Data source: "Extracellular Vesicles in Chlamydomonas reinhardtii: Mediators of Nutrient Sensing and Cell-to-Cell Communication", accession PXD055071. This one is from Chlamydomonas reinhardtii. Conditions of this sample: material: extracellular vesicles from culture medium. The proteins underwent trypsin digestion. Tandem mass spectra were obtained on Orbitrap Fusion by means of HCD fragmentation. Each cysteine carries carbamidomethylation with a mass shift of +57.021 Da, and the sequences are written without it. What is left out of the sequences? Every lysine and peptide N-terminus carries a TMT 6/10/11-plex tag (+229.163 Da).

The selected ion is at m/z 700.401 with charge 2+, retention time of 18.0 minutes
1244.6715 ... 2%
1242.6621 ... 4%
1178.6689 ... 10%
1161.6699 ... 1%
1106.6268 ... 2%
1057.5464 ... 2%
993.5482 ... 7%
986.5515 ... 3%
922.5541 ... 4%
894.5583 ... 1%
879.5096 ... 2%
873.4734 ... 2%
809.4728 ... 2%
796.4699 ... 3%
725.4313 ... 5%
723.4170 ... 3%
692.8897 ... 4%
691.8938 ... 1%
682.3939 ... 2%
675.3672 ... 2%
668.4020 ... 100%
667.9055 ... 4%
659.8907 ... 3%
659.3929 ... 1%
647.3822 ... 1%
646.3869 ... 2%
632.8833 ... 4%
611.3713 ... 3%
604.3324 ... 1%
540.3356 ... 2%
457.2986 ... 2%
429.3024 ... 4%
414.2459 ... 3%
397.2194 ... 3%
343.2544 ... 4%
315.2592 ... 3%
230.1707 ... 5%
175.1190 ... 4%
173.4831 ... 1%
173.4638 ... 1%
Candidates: {"LNM(ox)APTIPAAR": 0.99}
Calculated monoisotopic mass: 1398.7856 Da
Protein match: Small ribosomal subunit protein uS4c (rps4, P48270)
Residues: 119-129
Organism: Chlamydomonas reinhardtii
Ions assigned: precursor-CH4SO++ (668.40) | y10-CH4SO (993.55) | y7 (725.43) | tag ion (230.17) | a2 (429.30) | b7-CH4SO (922.55) | y1 (175.12) | b1 (343.25) | y8 (796.47) | y4-NH3 (397.22) | b4-CH4SO (611.37) | b7 (986.55) | y4 (414.25) | a1 (315.26) | b2 (457.30) | b4 (675.37) | y9-CH4SO (879.51) | b6-CH4SO (809.47) | y10 (1057.55) | b6 (873.47) | b3-CH4SO (540.34) | precursor-NH3++ (691.89) | b3 (604.33)